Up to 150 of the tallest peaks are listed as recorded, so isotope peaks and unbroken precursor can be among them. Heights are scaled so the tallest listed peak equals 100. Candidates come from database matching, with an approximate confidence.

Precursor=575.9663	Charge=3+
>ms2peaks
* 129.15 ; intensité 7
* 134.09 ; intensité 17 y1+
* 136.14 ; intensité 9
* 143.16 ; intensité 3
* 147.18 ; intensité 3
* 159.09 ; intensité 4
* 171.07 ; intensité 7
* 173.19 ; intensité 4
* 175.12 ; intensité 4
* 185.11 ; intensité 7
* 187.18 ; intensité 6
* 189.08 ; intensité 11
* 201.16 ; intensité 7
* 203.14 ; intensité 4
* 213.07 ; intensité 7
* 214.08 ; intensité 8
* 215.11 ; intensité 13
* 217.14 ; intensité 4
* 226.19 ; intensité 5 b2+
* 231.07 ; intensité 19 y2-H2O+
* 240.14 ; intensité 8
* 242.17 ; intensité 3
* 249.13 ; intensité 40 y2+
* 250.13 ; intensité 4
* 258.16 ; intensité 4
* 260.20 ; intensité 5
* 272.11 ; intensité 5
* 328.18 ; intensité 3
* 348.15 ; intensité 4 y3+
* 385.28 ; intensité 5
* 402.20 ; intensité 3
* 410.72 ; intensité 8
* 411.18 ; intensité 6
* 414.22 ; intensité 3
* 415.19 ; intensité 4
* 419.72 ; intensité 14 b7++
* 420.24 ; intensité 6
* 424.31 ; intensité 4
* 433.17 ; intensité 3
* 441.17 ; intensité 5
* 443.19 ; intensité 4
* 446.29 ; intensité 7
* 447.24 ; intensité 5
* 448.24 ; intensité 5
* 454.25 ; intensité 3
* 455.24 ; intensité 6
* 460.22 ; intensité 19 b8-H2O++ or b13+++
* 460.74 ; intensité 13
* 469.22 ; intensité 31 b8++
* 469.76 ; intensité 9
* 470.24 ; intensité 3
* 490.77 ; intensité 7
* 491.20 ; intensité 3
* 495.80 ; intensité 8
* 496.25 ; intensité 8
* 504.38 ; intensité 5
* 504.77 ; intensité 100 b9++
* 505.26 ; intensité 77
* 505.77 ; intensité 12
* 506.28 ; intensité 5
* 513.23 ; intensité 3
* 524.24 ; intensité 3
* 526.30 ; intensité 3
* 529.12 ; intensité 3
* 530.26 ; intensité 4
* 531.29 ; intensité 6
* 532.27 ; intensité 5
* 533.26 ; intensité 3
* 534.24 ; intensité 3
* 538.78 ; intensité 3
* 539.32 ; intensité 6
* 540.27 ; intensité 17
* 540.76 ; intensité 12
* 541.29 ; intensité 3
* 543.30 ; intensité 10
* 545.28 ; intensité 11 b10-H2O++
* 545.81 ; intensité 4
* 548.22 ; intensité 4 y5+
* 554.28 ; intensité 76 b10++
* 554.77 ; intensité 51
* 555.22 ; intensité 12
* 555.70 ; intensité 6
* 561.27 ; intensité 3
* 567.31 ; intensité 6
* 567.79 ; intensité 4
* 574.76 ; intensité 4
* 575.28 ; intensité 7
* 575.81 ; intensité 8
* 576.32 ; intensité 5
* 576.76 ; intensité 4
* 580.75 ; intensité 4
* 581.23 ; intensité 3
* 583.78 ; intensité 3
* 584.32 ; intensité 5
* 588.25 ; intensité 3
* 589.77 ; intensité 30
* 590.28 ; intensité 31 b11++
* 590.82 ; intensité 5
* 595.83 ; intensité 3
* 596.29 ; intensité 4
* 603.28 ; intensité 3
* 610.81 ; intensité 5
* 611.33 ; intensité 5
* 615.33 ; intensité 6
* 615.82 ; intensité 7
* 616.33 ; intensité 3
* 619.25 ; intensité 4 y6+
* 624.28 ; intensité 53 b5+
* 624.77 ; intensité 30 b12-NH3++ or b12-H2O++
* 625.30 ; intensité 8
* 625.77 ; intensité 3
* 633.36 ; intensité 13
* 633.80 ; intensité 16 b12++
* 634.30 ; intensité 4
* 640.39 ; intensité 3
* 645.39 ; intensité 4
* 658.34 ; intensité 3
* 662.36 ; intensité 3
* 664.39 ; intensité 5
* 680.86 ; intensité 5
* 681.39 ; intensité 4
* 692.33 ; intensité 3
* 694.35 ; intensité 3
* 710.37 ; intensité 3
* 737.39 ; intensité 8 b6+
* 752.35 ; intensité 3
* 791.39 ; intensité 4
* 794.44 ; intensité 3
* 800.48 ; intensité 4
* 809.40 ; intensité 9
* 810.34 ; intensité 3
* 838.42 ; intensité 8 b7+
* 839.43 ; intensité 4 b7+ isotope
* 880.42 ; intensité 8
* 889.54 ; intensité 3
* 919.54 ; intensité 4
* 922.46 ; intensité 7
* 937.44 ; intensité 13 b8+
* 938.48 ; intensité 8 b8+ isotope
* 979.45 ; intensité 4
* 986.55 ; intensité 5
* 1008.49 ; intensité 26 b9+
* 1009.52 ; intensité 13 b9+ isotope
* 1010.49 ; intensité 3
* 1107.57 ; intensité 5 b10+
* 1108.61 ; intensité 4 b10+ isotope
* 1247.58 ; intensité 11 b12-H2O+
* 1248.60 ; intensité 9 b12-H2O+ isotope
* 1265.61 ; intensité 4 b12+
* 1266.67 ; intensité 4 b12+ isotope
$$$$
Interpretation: KPTC(+57.02)HITVAVASLVDD
Confidence: 0.99
Mods: carbamidomethylation on C4
Molecular formula: C74H124N20O25S
Monoisotopic mass: 1724.8767 Da
Mass error: +0.2 ppm
Intensity explained: 43%
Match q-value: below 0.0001
From protein: Large ribosomal subunit protein uL22 (rplV, Q110B2)
Residues: 104-119
Precursor neutral mass: 1724.877 Da
Residues whose order the peaks leave open: K1-P2, T3-H5

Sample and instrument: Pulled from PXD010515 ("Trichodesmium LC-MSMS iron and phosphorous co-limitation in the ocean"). This one is from Trichodesmium erythraeum IMS101. Sample conditions: strain: IMS101. Protein cleavage by trypsin. For these measurements the instrument was Orbitrap Fusion. Low-resolution MS/MS; allow 0.5 m/z on fragment masses.